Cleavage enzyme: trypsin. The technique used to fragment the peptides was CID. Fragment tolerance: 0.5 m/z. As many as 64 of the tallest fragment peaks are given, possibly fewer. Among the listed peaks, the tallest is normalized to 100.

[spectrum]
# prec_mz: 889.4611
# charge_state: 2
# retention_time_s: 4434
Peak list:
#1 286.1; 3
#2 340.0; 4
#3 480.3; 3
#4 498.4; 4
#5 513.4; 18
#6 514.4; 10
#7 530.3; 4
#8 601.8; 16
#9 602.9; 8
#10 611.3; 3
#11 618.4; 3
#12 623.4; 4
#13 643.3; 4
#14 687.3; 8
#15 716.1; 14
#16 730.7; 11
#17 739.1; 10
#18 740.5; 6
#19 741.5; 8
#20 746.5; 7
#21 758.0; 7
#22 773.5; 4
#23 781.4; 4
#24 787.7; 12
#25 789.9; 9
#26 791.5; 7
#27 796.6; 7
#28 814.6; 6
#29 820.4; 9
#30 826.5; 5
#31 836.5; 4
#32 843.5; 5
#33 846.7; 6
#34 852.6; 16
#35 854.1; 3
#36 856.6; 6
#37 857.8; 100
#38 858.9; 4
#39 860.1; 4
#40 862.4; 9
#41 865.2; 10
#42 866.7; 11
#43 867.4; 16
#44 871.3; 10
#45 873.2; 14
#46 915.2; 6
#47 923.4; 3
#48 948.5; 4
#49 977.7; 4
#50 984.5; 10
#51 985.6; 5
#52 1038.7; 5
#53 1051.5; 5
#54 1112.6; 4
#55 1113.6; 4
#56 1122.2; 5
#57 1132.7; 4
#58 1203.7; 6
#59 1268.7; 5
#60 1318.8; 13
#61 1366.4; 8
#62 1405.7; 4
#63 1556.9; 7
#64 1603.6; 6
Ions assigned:
513.4  y4
740.5  y6 +VQ
984.5  y8 +ED
601.8  y10++ +AM[Oxidation]
716.1  y12++ +LD
923.4  b8
1603.6  b14
623.4  y5-H2O
985.6  y8 13C
Peptide: SIFLDAM[Oxidation]EDVQPLKR
Conf.: probable, 90%
Modified residues: oxidation on M7
Precursor error: -0.2 ppm
Explained intensity: 15%
Bonds covered: 7 of 14
Neutral mass: 1776.908 Da